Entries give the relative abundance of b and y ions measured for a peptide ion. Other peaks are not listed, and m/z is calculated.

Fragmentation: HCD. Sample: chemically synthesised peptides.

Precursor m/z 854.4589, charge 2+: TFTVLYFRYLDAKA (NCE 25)
* 218.150 (333) "y2"
* 249.123 (333) "b2"
* 289.187 (999) "y3"
* 710.369 (333) "b11²⁺"
* 730.401 (666) "y12²⁺"
* 809.935 (666) "b13²⁺"
* 836.462 (666) "y7"
* 983.531 (333) "y8"
* 1146.594 (333) "y9"
* 1419.731 (999) "b11"
* 1490.768 (666) "b12"

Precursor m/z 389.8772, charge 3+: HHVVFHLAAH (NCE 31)
* 156.077 (999) "y1"
* 227.114 (120) "y2"
* 237.135 (70) "b4²⁺"
* 274.651 (80) "y5²⁺"
* 275.125 (190) "b2"
* 298.151 (160) "y3"
* 310.669 (20) "b5²⁺"
* 348.185 (50) "y6²⁺"
* 374.194 (80) "b3"
* 379.198 (90) "b6²⁺"
* 411.235 (140) "y4"
* 435.740 (30) "b7²⁺"
* 471.259 (30) "b8²⁺"
* 473.262 (70) "b4"
* 506.777 (30) "b9²⁺"
* 515.783 (30) "y9²⁺"
* 548.294 (40) "y5"
* 620.330 (100) "b5"
* 695.362 (30) "y6"
* 757.389 (30) "b6"
* 794.431 (30) "y7"

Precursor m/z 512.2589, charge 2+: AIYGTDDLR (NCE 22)
* 185.128 (410) "b2"
* 288.203 (80) "y2"
* 348.192 (60) "b3"
* 403.230 (20) "y3"
* 405.213 (20) "b4"
* 420.198 (629) "y7²⁺"
* 476.740 (40) "y8²⁺"
* 518.257 (40) "y4"
* 619.305 (90) "y5"
* 676.326 (400) "y6"
* 839.389 (999) "y7"

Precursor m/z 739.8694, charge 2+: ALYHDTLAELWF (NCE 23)
* 166.086 (50) "y1"
* 352.166 (450) "y2"
* 465.250 (60) "y3"
* 507.748 (150) "b9²⁺"
* 564.290 (240) "b10²⁺"
* 594.292 (20) "y4"
* 657.330 (280) "b11²⁺"
* 665.329 (10) "y5"
* 701.325 (20) "b6"
* 814.409 (70) "b7"
* 885.446 (100) "b8"
* 1014.489 (370) "b9"
* 1127.573 (999) "b10"
* 1313.652 (30) "b11"

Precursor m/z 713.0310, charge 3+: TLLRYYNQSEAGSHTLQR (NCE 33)
* 175.119 (220) "y1"
* 215.139 (370) "b2"
* 303.178 (120) "y2"
* 327.688 (270) "y5²⁺"
* 328.223 (30) "b3"
* 371.204 (100) "y6²⁺"
* 399.714 (250) "y7²⁺"
* 416.262 (220) "y3"
* 435.233 (380) "y8²⁺"
* 462.751 (120) "b7²⁺"
* 484.324 (150) "b4"
* 499.754 (100) "y9²⁺"
* 517.309 (579) "y4"
* 526.780 (170) "b8²⁺"
* 543.270 (120) "y10²⁺"
* 570.296 (100) "b9²⁺"
* 634.817 (20) "b10²⁺"
* 647.388 (100) "b5"
* 654.368 (400) "y5"
* 664.321 (20) "y12²⁺"
* 741.400 (260) "y6"
* 745.853 (20) "y13²⁺"
* 798.422 (999) "y7"
* 810.451 (360) "b6"
* 810.892 (50) "b14²⁺"
* 861.416 (20) "b15²⁺"
* 869.459 (959) "y8"
* 905.435 (50) "y15²⁺"
* 917.958 (20) "b16²⁺"
* 924.494 (609) "b7"
* 961.977 (200) "y16²⁺"
* 998.501 (440) "y9"
* 1052.552 (240) "b8"
* 1085.533 (370) "y10"
* 1139.584 (110) "b9"
* 1213.592 (20) "y11"
* 1268.627 (200) "b10"
* 1339.664 (80) "b11"
* 1396.686 (70) "b12"
* 1483.718 (50) "b13"